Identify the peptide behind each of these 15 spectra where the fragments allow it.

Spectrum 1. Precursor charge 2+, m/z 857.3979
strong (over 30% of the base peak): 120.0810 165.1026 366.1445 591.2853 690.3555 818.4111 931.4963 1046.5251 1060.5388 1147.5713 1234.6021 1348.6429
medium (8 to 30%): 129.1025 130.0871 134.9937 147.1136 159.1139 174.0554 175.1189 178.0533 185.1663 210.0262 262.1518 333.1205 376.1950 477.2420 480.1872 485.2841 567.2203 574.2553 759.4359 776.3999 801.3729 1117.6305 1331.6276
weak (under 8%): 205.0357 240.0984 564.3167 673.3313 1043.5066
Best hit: FW[Dioxidation]NSSELQVNTNSR [90%]
Precursor error: +3.4 ppm; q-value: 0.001
Matched peaks: y7 = 818.4111, y5 = 591.2853, y8 = 931.4963, y6 = 690.3555, y10 = 1147.5713, y12 = 1348.6429, immonium F = 120.0810, b2 = 366.1445, y9 = 1060.5388, y11 = 1234.6021, y4 = 477.2420, y1 = 175.1189, b3 = 480.1872, y3 = 376.1950, y12-NH3 = 1331.6276, W[Dioxidation]N internal = 333.1205, y2 = 262.1518, y5-NH3 = 574.2553, b4 = 567.2203, y9-NH3 = 1043.5066, y6-NH3 = 673.3313

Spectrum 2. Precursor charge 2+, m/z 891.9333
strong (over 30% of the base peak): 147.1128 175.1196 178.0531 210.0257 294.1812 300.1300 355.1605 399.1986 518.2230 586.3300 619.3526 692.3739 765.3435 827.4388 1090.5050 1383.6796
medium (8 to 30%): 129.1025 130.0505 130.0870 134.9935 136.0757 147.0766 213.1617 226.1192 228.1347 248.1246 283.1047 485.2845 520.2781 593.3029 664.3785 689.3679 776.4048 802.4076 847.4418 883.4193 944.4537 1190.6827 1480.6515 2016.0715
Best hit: NGQVPPVPEVPQEYTQ with an M+1 precursor [90%]
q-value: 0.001
Matched peaks: b3 = 300.1300, y6 = 765.3435, VPP internal = 294.1812, y12 = 1383.6796, y9 = 1090.5050, b7 = 692.3739, PQE internal = 355.1605, b4 = 399.1986, PQEY internal = 518.2230, QV internal = 228.1347, y2 = 248.1246, y1 = 147.0766, PQ internal = 226.1192, a7 = 664.3785, immonium Y = 136.0757, b6 = 593.3029, b3-NH3 = 283.1047, PPVPE internal = 520.2781, y1-NH3 = 130.0505

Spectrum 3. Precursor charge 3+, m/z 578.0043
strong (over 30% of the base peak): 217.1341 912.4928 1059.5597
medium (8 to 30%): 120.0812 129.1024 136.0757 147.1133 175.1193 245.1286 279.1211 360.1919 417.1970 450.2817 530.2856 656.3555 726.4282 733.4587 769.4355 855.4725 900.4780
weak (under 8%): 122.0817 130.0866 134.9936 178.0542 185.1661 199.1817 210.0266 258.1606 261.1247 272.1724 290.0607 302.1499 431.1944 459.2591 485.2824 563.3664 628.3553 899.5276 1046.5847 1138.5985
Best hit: [Carbamyl]-YRPPVLMVPYVVKK [25%]
Matched peaks: b6 = 769.4355, b7 = 900.4780, y1-H2O = 129.1024, y6 = 733.4587, b5 = 656.3555, immonium Y = 136.0757, y1 = 147.1133, y1-NH3 = 130.0866, a5 = 628.3553

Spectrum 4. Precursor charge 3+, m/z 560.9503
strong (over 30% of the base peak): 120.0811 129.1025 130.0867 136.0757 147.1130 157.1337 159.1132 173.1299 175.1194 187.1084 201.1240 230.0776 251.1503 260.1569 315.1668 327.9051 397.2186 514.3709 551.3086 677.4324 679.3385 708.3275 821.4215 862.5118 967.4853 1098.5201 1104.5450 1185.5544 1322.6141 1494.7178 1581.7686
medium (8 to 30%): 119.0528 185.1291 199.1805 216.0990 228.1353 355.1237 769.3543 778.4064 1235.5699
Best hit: VSGAVYHGGDDLIHLQ [90%]
Precursor error: +1.4 ppm; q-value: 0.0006
Matched peaks: y10 = 1104.5450, y3 = 397.2186, a2 = 159.1132, y9 = 967.4853, b4 = 315.1668, b2 = 187.1084, immonium Y = 136.0757, GGD internal = 230.0776, y2 = 260.1569, y15 = 1581.7686, GAV internal = 228.1353, SGA internal = 216.0990

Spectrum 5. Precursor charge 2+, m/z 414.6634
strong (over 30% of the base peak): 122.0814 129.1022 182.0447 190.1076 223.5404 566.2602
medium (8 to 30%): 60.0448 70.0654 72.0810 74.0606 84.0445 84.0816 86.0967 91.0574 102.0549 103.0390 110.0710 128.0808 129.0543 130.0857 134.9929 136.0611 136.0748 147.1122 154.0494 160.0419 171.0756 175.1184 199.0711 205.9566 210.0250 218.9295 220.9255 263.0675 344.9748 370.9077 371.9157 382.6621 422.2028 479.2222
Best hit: DM[Oxidation]SGGW[Dioxidation]K [40%]
Matched peaks: y1-H2O = 129.1022, y5 = 566.2602, immonium K-NH3 = 84.0816, immonium S = 60.0448, b2 = 263.0675, y1-NH3 = 130.0857, y1 = 147.1122, b2-CH4SO = 199.0711, y4 = 479.2222, parent-CH4SO 2+ = 382.6621, y3 = 422.2028

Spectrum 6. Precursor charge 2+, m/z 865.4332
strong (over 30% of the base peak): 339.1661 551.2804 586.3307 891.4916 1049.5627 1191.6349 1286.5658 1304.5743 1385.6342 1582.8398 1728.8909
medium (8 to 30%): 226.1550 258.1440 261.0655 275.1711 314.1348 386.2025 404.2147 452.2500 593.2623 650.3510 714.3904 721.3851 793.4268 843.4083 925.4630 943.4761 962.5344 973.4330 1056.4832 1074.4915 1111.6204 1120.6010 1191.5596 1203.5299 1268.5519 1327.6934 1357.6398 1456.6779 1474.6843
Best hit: LGASLHNQMEKDEQK with an M+2 precursor [50%]
Matched peaks: y10 = 1286.5658, y3-H2O = 386.2025, y2-NH3 = 258.1440, y2 = 275.1711, y10-H2O = 1268.5519, y3 = 404.2147

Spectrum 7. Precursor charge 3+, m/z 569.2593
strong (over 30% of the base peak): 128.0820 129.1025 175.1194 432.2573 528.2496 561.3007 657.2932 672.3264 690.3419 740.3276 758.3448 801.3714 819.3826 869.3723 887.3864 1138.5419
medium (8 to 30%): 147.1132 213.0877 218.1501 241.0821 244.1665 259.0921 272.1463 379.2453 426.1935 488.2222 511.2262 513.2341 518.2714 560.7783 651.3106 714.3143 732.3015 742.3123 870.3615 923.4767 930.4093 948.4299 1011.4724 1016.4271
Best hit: [Carbamyl]-QRAEETEEEEKER [90%]
Precursor error: +0.6 ppm; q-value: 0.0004
Matched peaks: y6 = 819.3826, y5 = 690.3419, b5 = 657.2932, y4 = 561.3007, b6 = 758.3448, y1 = 175.1194, b7-H2O = 869.3723, y6-H2O = 801.3714, y5-H2O = 672.3264, b7 = 887.3864, b4 = 528.2496, b6-H2O = 740.3276, y3 = 432.2573, y7 = 948.4299, b4-NH3 = 511.2262, b8 = 1016.4271, b7-NH3 = 870.3615, y7-H2O = 930.4093, EE-H2O internal = 241.0821, EE internal = 259.0921, y4-H2O 2+ = 272.1463

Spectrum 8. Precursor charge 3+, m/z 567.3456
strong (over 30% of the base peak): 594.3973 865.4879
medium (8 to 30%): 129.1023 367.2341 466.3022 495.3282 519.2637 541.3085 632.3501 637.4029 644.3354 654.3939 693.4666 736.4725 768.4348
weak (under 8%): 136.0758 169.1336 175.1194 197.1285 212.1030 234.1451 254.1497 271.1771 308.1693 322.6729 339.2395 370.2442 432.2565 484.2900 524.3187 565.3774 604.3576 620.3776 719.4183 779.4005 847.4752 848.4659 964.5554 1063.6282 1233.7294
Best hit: [Carbamyl]-VKPVGIVVPNLGHLSK [90%]
Precursor error: +0.3 ppm; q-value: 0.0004
Matched peaks: y8 = 865.4879, y1-H2O = 129.1023, b6 = 637.4029, PVGIV internal = 466.3022, PNLGHL internal = 632.3501, y7 = 768.4348, PVGI internal = 367.2341, PNLGH internal = 519.2637, y5 = 541.3085, b7 = 736.4725, y6 = 654.3939, y8-NH3 = 848.4659, b5 = 524.3187, y9 = 964.5554, b2-NH3 = 254.1497, PV-CO internal = 169.1336, PN internal = 212.1030, y4 = 484.2900, y2 = 234.1451, PV internal = 197.1285, b2 = 271.1771, LGH internal = 308.1693, y8-H2O = 847.4752, b6-NH3 = 620.3776, y10 = 1063.6282, y12 = 1233.7294

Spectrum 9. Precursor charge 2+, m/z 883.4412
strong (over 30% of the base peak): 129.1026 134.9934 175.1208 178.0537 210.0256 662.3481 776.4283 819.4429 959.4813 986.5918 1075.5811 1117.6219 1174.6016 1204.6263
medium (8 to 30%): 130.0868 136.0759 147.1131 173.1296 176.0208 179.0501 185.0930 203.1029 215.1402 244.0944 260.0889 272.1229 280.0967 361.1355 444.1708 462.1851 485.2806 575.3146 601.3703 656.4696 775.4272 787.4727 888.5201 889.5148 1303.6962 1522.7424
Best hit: EISNFSKGDADVLVDR with an M+1 precursor [75%]
Matched peaks: y9 = 959.4813, y1 = 175.1208, y11 = 1174.6016, a2 = 215.1402, y14 = 1522.7424, y5 = 601.3703, y4-NH3 = 485.2806

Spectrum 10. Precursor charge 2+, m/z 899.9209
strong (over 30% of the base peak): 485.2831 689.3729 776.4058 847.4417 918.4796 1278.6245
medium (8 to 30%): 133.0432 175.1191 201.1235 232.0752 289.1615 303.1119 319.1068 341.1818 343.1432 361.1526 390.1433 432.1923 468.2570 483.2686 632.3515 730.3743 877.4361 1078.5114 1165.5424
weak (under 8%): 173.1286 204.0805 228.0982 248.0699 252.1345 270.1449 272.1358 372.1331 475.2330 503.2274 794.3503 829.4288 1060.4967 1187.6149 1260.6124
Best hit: SGSSNSTTAAAAAATPYNR with an M+1 precursor [25%]
Matched peaks: y13 = 1278.6245, y1 = 175.1191, y2 = 289.1615, y13-H2O = 1260.6124, y2-NH3 = 272.1358

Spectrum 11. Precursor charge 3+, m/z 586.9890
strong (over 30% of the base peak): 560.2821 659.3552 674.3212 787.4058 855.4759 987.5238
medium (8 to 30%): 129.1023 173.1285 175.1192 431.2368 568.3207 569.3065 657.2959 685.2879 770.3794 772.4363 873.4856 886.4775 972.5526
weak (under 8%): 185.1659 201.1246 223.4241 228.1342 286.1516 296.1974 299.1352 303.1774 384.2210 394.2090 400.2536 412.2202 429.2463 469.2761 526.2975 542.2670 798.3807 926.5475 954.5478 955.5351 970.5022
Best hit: KM[Oxidation]LRNVNVLQHAYR with an M+1 precursor [20%]; KM[Oxidation]LRN[Deamidated]VNVLQHAYR [10%]
Deamidation and a 13C precursor both add about 1 Da.
Matched peaks (top candidate): y5 = 674.3212, y6 = 787.4058, b5 = 659.3552, y1 = 175.1192, y7 = 886.4775, y5-NH3 = 657.2959, y6-NH3 = 770.3794, y6 2+ = 394.2090

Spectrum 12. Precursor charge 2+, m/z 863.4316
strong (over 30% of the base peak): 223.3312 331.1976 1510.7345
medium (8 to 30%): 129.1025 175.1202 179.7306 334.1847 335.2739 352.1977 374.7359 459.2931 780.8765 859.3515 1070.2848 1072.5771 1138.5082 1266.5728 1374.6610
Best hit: ITHGDETANAQQKPSK with an M+1 precursor [90%]
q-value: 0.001
Matched peaks: y3 = 331.1976, y14 = 1510.7345, y1-H2O = 129.1025, y10 = 1072.5771, y4 = 459.2931, b15-H2O 2+ = 780.8765, b11 = 1138.5082, b12 = 1266.5728, b3 = 352.1977, b3-H2O = 334.1847

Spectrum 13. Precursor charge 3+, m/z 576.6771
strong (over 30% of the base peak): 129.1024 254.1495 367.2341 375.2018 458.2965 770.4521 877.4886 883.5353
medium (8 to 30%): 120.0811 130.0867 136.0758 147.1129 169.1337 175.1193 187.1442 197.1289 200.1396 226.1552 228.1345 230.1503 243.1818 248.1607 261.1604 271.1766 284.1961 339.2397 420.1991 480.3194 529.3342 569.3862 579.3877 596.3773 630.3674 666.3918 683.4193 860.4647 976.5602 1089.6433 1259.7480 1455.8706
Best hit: [Carbamyl]-TKPVGIIVPNHAPLTK [85%]
Precursor error: +0.0 ppm; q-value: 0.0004
Matched peaks: y1-H2O = 129.1024, y8 = 877.4886, y4 = 458.2965, PVG internal = 254.1495, PVGI internal = 367.2341, y2-H2O = 230.1503, PVGII internal = 480.3194, y9 = 976.5602, y14 = 1455.8706, y5 = 529.3342, y8-NH3 = 860.4647, y10 = 1089.6433, y1 = 147.1129, y6 = 666.3918, PNHA internal = 420.1991, GII internal = 284.1961, y2 = 248.1607, PVGIIV internal = 579.3877, y12 = 1259.7480, y1-NH3 = 130.0867

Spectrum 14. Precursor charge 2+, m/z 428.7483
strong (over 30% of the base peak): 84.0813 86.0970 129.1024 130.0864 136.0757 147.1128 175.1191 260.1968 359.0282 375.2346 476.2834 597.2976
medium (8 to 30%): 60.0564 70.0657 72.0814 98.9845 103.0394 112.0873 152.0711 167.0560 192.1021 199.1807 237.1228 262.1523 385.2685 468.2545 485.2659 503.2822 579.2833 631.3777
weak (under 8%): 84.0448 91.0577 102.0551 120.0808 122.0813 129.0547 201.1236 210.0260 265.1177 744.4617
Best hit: no peptide assigned

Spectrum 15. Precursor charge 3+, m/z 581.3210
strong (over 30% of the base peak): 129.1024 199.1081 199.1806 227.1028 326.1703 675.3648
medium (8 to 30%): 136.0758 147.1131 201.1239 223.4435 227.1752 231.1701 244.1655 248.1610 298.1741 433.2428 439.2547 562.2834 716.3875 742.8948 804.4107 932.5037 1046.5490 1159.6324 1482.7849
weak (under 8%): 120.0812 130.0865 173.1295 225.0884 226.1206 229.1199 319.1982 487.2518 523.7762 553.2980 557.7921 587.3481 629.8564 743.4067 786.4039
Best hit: KPWQNRVDW[Oxidation]KAAVK [25%]; GKPELDKSGTGALMLPK [20%]; KPW[Oxidation]QNRVDWKAAVK [10%]
Matched peaks (top candidate): y1-H2O = 129.1024, y1 = 147.1131, y8 = 932.5037, y1-NH3 = 130.0865

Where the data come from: Species listed for the study: Chlamydomonas reinhardtii and Saccharomyces cerevisiae. Cleavage enzyme: trypsin. MS/MS acquired on Q Exactive HF. Note that fragments of known charge are reported as if singly charged.